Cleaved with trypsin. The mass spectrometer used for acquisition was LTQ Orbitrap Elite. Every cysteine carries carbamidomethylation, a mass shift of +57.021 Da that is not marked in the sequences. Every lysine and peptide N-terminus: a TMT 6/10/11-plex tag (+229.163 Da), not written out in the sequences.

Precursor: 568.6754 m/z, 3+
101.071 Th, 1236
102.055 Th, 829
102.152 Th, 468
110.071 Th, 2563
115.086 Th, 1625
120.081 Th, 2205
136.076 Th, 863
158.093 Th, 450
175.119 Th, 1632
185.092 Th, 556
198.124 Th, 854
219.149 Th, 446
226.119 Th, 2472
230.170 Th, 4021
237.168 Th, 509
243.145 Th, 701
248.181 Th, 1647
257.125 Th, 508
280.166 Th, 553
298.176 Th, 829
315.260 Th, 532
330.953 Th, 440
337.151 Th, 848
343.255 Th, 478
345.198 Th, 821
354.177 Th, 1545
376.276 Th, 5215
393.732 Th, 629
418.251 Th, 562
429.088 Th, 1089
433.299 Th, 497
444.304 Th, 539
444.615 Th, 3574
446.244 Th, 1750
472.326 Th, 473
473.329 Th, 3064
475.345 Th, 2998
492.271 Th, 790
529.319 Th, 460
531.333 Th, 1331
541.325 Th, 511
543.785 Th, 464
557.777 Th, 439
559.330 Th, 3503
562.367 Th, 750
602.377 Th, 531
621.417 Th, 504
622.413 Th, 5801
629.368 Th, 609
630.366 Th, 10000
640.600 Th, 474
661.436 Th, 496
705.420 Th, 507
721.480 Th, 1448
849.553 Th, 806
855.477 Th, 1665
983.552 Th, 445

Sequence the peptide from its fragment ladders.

The precursor at m/z 568.6754, charge 3+, has a neutral mass of 1703.004 Da.

The y ladder begins at 19.018 (water plus a proton) and is read from the C-terminus:
y1 376.276: +357.258 = K(+229.16)
y2 475.345: +99.069 = V
y3 622.413: +147.068 = F
y4 721.480: +99.067 = V
Subtracting the last y ion from MH+: 982.53 = an unresolved gap

b-ion series, N-terminus onward, starting at 1.007 (a proton):
b1 345.198: +344.191 = D with the terminal +229.16
b2 446.244: +101.046 = T
b3 559.330: +113.086 = L/I
b4 630.366: +71.036 = A
b6 855.477: +225.111 = a gap that could be P + Q

Between the cleavages of b 855.477 and y 721.480, by the precursor mass: 128.06 = Q

Result: DTLA(225.111 Da)QVFVK, incomplete where a mass is shown. Mass does not tell L from I, so L stands for either.

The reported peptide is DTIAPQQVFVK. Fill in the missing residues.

The gap of 225.111 is PQ, calculated 225.111.
Calculated mass 1703.002 Da; observed 1703.004 Da.

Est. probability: 99%
Annotated peaks:
630.366,b4
622.413,y3
376.276,y1
230.170,whole tag
559.330,b3
475.345,y2
226.119,int(PQ)
120.081,immonium F
446.244,b2
855.477,b6
354.177,int(PQQ)
721.480,y4
531.333,a3
101.071,immonium Q
198.124,int(PQ-CO)
345.198,b1
418.251,a2
257.125,int(QQ)
529.319,y7-NH3++